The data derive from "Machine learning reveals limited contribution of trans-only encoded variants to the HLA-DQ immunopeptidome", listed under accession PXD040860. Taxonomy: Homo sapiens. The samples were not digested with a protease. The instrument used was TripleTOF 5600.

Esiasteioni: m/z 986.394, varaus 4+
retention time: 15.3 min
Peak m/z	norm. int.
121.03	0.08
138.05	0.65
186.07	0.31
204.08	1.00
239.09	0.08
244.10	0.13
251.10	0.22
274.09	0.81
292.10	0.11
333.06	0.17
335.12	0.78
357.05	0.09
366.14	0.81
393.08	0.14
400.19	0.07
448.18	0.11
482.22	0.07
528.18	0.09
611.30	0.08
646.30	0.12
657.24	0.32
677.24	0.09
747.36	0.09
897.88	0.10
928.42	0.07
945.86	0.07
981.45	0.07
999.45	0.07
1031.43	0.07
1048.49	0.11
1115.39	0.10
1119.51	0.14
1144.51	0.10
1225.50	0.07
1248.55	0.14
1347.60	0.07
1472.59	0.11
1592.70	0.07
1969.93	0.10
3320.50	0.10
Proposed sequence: none found
Measured neutral mass: 3941.547 Da